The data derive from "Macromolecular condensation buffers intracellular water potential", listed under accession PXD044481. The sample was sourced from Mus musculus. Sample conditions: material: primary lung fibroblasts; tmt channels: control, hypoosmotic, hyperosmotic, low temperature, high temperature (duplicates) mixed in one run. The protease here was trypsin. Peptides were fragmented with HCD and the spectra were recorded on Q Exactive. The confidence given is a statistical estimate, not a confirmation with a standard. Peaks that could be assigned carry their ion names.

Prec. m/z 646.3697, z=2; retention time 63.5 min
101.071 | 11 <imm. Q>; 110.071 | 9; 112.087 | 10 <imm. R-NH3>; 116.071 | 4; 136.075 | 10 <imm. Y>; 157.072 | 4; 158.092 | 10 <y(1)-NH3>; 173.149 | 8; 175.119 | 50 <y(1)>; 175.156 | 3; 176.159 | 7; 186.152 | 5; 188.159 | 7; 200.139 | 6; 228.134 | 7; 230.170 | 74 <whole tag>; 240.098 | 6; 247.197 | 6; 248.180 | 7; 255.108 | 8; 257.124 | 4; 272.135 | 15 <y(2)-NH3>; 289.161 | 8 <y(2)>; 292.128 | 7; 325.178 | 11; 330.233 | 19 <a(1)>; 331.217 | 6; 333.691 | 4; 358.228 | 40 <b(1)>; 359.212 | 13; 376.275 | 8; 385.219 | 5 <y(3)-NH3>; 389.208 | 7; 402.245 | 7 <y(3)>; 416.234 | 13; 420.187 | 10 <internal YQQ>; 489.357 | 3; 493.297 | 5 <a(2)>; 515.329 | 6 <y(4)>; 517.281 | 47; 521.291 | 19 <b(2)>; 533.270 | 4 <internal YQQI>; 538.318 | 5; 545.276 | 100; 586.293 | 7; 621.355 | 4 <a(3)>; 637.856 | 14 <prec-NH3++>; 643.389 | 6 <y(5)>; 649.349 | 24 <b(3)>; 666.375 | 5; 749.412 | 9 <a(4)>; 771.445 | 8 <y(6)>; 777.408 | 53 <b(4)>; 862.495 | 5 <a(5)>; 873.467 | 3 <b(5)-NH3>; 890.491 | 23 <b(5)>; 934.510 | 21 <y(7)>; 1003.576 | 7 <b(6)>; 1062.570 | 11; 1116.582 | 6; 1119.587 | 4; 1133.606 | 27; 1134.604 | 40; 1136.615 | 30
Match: [+229.1629]-QYQQIINR
Match probability: 99%
Chemical formula: C54[13C]4H95N16[15N]O16
Calculated monoisotopic mass: 1290.7247 Da
Precursor error: +0.1 ppm
Share of listed intensity explained: 52%
Backbone bonds with an ion: 7 of 7
Source protein: RelA-associated inhibitor (Ppp1r13l, Q5I1X5)
Location: 538-545
Protein's organism: Mus musculus
Neutral mass: 1290.725 Da
Order not shown by the fragments: none